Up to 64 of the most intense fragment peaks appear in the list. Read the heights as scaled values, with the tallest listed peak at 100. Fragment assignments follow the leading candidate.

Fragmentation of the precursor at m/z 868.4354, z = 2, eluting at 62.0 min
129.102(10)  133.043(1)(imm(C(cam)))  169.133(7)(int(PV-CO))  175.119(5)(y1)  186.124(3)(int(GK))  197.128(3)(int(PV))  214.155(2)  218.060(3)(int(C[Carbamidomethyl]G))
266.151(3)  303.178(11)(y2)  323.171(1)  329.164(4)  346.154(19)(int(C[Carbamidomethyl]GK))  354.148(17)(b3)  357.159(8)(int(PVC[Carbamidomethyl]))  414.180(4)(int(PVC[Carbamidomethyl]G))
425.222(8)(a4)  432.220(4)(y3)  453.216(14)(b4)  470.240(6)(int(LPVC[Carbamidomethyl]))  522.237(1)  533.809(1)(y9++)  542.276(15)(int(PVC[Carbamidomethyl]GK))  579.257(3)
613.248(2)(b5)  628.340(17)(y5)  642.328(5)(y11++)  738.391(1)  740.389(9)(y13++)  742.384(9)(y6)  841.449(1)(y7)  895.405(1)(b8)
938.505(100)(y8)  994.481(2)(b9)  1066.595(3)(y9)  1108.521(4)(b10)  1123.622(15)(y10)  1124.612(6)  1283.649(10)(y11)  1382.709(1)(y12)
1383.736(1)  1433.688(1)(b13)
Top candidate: C[Pyro-carbamidomethyl]LPVC[Carbamidomethyl]GKPVNPVEQR
Probability correct: 75%

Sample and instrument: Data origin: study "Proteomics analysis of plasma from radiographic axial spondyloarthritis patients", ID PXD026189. The origin of the sample is Homo sapiens. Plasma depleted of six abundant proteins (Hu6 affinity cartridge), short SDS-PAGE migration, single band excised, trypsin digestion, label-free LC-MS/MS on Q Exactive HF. Conditions of this sample: material: depleted plasma; treatment: adalimumab; clinical group: axial spondyloarthritis, non-responder. Proteins were digested with trypsin. Analysis was carried out on Q Exactive HF.